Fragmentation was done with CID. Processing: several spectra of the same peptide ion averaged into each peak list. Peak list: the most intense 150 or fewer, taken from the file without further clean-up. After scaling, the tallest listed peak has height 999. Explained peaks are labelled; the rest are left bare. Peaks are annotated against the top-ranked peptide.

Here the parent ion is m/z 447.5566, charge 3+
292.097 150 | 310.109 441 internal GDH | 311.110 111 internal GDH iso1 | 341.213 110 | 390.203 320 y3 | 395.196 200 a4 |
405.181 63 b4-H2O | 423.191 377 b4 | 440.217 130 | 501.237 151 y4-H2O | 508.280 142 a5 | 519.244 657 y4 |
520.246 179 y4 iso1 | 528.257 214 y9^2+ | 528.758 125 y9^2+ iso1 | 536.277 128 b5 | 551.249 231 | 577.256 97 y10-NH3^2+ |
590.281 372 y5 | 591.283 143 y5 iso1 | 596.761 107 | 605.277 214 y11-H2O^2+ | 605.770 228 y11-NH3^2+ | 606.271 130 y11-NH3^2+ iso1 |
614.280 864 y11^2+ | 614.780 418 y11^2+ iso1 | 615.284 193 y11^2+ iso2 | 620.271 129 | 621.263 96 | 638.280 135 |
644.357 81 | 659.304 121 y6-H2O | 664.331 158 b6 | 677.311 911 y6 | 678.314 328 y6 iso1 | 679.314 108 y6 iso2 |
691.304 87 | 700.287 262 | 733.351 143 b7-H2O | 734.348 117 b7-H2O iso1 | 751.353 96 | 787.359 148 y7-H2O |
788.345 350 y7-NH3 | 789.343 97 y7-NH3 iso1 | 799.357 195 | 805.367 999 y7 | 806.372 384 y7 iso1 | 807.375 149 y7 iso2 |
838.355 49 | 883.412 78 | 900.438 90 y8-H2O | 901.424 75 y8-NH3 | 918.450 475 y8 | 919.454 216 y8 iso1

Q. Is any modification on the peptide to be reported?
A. None.

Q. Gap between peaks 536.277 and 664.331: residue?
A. The spacing comes out at 128.054. That corresponds to glutamine (Q), residue mass 128.059.

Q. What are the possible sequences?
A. IGDHLQSAESQR
Confidence: high, 99%

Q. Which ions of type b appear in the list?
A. b4, b5 and b6.

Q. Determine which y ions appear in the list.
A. y3, y4, y5, y6, y7, y8, y9 and y11.

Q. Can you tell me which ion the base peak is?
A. For m/z 805.367, the assignment is y7: the last 7 residues (QSAESQR), charge 1+.

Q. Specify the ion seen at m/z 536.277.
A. mz=536.277; ion=b5; description=the first 5 residues (IGDHL), charge 1+